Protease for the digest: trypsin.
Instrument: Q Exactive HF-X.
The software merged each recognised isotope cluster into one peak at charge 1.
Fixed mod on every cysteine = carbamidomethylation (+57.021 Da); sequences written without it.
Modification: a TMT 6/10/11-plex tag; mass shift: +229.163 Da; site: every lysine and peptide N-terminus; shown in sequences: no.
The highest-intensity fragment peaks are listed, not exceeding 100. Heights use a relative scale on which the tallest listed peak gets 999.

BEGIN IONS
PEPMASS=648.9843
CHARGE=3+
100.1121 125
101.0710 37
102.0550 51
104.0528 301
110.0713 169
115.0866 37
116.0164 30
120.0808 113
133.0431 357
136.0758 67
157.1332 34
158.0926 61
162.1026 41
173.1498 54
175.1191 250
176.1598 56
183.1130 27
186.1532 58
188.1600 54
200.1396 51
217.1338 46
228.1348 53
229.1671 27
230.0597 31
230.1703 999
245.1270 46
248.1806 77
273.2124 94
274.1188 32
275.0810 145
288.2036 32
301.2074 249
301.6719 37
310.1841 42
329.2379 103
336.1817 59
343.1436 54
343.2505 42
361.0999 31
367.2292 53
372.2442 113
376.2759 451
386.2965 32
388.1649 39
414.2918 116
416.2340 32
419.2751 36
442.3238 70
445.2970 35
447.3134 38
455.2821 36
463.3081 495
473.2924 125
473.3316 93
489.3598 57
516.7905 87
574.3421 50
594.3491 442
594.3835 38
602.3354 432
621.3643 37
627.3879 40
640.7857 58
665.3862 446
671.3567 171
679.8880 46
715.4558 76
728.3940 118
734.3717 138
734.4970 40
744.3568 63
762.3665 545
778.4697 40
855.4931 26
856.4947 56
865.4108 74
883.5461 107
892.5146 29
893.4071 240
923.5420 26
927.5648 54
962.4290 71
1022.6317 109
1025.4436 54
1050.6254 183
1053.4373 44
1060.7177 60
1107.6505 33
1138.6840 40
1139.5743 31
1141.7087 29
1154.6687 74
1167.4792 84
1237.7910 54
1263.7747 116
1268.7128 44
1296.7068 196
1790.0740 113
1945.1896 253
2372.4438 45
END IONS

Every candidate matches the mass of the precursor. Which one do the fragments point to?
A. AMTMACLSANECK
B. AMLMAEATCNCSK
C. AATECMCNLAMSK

C, which is AATECMCNLAMSK. Matches among the b and y ions: 2 for A, 3 for B and 14 for C.

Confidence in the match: confident, 99%
Ions assigned: 102.0550 -> Imm-E; 104.0528 -> Imm-M; 133.0431 -> Imm-C(cam); 230.1703 -> whole tag; 273.2124 -> a1; 301.2074 -> b1; 372.2442 -> b2; 376.2759 -> y1; 388.1649 -> internal CNL; 445.2970 -> a3; 455.2821 -> b3-H2O; 463.3081 -> y2; 473.2924 -> b3; 574.3421 -> a4; 594.3491 -> y3; 602.3354 -> b4; 665.3862 -> y4; 734.3717 -> a5; 744.3568 -> b5-H2O; 762.3665 -> b5; 778.4697 -> y5; 865.4108 -> a6; 892.5146 -> y6; 893.4071 -> b6; 1025.4436 -> a7; 1053.4373 -> b7; 1167.4792 -> b8